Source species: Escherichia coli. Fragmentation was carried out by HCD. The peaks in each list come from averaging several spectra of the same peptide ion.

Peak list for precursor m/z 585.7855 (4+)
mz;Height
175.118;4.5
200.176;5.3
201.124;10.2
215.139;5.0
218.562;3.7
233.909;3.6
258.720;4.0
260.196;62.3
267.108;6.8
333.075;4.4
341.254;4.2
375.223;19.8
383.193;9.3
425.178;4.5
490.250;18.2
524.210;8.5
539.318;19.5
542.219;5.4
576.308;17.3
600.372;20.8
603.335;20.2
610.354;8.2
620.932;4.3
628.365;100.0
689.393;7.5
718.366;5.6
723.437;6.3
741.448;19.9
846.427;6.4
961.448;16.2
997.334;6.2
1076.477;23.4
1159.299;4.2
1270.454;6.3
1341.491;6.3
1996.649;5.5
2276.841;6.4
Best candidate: KVLESAIAN(deam)AEHN(deam)DGADIDDLK, confident
Modifications: deamidation on N9 and deamidation on N13 | Calculated monoisotopic mass: 2339.1129 Da | Protein's organism: Escherichia coli
Interpreted peaks: a2 200.176 | y2 260.196 | EH internal 267.108 | b3 341.254 | y3 375.223 | y4 490.250 | b5-H2O 539.318 | a6 600.372 | y5 603.335 | b6-H2O 610.354 | b6 628.365 | y6 718.366 | b7-H2O 723.437 | b7 741.448 | y8 846.427 | y9 961.448 | y10 1076.477